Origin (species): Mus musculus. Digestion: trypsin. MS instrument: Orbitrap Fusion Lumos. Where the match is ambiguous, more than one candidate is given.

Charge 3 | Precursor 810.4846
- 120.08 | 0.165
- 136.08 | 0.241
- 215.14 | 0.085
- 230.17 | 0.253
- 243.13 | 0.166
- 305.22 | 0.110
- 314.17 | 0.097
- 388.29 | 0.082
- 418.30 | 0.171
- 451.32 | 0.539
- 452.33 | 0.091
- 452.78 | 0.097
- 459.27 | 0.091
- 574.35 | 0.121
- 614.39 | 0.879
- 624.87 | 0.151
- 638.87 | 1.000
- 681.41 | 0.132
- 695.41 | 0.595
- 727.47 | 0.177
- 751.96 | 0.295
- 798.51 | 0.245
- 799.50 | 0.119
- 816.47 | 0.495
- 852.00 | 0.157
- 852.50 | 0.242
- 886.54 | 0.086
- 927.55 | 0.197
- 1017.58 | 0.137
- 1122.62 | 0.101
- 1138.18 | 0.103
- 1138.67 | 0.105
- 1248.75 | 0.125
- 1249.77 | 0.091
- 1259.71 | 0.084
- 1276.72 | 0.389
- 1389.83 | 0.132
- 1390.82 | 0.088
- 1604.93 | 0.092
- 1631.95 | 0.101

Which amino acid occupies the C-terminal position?
Lysine, symbol K.

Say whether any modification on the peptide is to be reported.
Yes. Modification entry: a TMTpro tag on the N-terminus and a TMTpro tag on K15.

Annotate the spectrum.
{"136.08": "Y immonium", "215.14": "internal LE-CO", "243.13": "internal LE", "305.22": "intact tag", "314.17": "internal IEA", "418.30": "b1", "451.32": "y1", "574.35": "b7^2", "614.39": "y2", "638.87": "b8^2", "695.41": "b9^2", "727.47": "y3", "751.96": "b10^2", "798.51": "y4", "816.47": "b11^2", "852.00": "b12^2", "852.50": "b12^2 13C", "886.54": "b5-NH3", "927.55": "y5", "1017.58": "b6-NH3", "1259.71": "b8-NH3", "1276.72": "b8", "1389.83": "b9", "1631.95": "b11"}

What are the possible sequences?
{"[TMTpro]-ITRVEMLEIIEAIYK[TMTpro]": "99%"}

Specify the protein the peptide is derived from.
Visinin-like protein 1 (Vsnl1, P62761), residues 116 to 130.